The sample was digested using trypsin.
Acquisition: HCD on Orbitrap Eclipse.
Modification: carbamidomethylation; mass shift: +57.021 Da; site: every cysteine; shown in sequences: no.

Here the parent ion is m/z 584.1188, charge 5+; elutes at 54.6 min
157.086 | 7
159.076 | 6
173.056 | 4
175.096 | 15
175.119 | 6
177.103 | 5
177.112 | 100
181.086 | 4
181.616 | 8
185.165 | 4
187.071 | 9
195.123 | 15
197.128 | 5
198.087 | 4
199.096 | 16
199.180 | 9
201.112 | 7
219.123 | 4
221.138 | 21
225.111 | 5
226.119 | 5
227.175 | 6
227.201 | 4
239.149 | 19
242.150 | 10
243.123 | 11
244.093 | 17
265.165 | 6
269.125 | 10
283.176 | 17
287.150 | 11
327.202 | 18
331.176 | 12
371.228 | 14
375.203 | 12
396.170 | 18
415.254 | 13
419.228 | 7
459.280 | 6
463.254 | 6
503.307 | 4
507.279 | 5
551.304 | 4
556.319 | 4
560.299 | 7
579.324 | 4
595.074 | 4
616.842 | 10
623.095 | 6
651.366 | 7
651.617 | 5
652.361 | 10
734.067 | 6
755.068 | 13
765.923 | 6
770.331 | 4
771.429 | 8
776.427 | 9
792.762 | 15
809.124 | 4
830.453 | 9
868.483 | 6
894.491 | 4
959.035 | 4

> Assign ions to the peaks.
mz,ion
159.076,a2
175.119,y1
187.071,b2
242.150,int(GAL)
244.093,b3
375.203,y6++
560.299,y9++
616.842,y10++
652.361,y11++
755.068,y19+++
765.923,y13++
792.762,y20+++
894.491,y15++

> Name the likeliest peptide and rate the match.
* ADGALLLM(ox)EAKKENIALQLEAAFRER 99%

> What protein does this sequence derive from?
ATP synthase subunit b, mitochondrial (ATPsynB, Q94516), residues 150 to 175.

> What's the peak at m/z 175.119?
m/z 175.119 is due to y1, that is, the last residue (R), charge 1+.

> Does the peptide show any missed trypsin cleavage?
3 skipped, after K11, K12 and R24.

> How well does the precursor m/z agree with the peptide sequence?
Using the theoretical m/z of 584.1181, one obtains an error of +1.3 ppm.